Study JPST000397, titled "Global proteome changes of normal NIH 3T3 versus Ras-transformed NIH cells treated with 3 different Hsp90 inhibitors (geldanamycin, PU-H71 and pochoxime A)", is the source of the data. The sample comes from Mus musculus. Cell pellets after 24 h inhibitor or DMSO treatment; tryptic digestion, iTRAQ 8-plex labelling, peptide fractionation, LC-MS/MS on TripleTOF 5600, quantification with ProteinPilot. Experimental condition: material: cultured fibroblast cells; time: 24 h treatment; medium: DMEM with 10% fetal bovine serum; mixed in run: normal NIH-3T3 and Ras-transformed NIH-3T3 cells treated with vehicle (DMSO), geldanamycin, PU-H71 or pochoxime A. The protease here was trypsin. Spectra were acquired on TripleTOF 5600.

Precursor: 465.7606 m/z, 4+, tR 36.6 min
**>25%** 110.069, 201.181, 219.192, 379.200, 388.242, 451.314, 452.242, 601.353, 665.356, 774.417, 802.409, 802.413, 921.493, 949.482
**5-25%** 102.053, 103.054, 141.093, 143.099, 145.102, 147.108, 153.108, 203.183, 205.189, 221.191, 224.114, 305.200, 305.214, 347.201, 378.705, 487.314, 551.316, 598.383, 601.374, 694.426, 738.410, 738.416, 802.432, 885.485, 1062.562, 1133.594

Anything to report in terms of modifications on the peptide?
Yes, specifically an iTRAQ 8-plex tag on the N-terminus, oxidation on M1 and an iTRAQ 8-plex tag on K10.

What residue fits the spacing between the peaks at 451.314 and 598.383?
The distance between the peaks is 147.069, which fits the residue mass of phenylalanine (F), 147.068.

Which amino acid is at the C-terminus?
Lysine (K).

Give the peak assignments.
y1 (451.314) | y2 (598.383) | b1 (452.242) | b2 (551.316) | b3 (665.356) | b4 (802.413) | b5 (949.482) | b6 (1062.562) | b7 (1133.594) | b2-CH4SO (487.314) | b3-CH4SO (601.353) | b4-CH4SO (738.416) | b5-CH4SO (885.485) | a4 (774.417) | imm(E) (102.053) | imm(H) (110.069)

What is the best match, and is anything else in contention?
(+304.21)-M(+15.99)VNHFIAEFK(+304.21)
Reliability: very high, 99%

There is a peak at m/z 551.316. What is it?
That peak, m/z 551.316, is b2: the first 2 residues (MV), charge 1+.

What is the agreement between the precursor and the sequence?
That is an error of -4.9 ppm, since the calculated m/z is 465.7629.